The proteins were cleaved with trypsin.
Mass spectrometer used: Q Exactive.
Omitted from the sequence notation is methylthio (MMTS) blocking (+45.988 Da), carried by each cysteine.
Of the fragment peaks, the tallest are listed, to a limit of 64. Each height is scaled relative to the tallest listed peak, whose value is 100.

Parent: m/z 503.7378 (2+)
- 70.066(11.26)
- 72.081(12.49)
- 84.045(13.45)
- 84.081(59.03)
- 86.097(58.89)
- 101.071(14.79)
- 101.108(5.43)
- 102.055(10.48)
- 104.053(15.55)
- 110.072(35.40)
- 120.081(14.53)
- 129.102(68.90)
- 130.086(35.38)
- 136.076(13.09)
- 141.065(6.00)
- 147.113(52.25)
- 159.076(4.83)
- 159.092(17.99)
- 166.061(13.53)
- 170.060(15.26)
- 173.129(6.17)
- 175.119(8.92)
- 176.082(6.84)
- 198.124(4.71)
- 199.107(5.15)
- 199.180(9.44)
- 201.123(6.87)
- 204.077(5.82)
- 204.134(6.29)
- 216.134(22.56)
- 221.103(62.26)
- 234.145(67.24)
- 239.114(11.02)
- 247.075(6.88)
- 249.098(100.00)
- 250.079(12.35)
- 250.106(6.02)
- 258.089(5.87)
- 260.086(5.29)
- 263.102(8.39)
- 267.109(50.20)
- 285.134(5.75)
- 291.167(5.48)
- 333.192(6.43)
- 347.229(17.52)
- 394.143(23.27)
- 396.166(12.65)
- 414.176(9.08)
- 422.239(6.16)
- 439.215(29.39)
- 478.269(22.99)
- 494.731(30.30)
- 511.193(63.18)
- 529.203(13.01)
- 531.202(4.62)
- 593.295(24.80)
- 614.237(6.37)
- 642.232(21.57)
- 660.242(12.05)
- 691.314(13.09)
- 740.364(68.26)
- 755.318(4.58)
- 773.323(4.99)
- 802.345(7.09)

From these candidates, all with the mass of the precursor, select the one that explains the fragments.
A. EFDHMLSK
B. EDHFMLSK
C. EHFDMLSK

C, i.e. EHFDMLSK.

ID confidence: confident, 99%
Peaks accounted for:
84.045  Imm-E-H2O
84.081  Imm-K-NH3
86.097  Imm-L/I
101.108  Imm-K
102.055  a_1
104.053  Imm-M
110.072  Imm-H
120.081  Imm-F
129.102  y_1-H2O
130.086  y_1-NH3
147.113  y_1
173.129  int(LS-CO)
201.123  int(LS)
216.134  y_2-H2O
234.145  y_2
239.114  a_2
247.075  int(DM)
249.098  b_2-H2O
263.102  int(FD)
267.109  b_2
285.134  int(HF)
347.229  y_3
394.143  int(FDM)
396.166  b_3-H2O
414.176  b_3
439.215  y_7++
478.269  y_4
494.731  precursor-H2O++
511.193  b_4-H2O
529.203  b_4
531.202  int(HFDM)
593.295  y_5
642.232  b_5-H2O
660.242  b_5
740.364  y_6
755.318  b_6-H2O
773.323  b_6